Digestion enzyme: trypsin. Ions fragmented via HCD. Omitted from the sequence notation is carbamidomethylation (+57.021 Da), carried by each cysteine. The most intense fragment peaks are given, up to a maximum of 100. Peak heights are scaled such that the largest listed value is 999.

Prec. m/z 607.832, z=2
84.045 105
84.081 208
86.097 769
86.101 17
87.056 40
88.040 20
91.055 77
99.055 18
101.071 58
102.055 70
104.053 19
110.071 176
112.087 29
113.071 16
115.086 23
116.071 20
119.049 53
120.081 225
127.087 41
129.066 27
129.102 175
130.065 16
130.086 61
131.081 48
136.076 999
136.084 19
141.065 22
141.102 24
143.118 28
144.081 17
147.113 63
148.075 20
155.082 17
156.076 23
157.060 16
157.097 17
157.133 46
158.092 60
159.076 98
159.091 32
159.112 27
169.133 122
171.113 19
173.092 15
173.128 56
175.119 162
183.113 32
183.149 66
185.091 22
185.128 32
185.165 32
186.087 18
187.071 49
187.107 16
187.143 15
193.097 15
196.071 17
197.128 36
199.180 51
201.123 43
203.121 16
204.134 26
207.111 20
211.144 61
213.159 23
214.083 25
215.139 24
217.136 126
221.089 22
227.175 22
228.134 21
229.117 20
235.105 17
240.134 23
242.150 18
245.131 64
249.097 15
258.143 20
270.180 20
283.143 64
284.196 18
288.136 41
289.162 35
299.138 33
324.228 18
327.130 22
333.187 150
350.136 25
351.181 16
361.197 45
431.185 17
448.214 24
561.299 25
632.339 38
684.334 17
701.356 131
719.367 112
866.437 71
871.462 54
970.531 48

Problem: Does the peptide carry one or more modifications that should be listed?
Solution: No, none to report.

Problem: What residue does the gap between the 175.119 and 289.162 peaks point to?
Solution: The interval measures 114.043 and matches asparagine (N), residue mass 114.043.

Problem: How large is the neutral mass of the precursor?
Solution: Neutral mass: 1213.649 Da; formula: (m/z − 1.00728) × 2.

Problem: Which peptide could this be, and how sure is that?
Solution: IMVGLPSVENR, probability 0.95

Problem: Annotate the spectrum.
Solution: 84.045 = imm E-H2O, 86.097 = imm L/I, 87.056 = imm N, 102.055 = imm E, 104.053 = imm M, 112.087 = imm R-NH3, 158.092 = y1-NH3+, 175.119 = y1+, 217.136 = a2+, 245.131 = b2+, 270.180 = int VGL, 288.136 = int MVG, 289.162 = y2+, 351.181 = y6++, 684.334 = y6-NH3+, 701.356 = y6+, 871.462 = y8+, 970.531 = y9+
Probably co-isolated: DAYFSAIDGTR (2+), giving 187.071 = b2+, 333.187 = y3+, 350.136 = b3+, 448.214 = y4+, 561.299 = y5+, 632.339 = y6+, 719.367 = y7+, 866.437 = y8+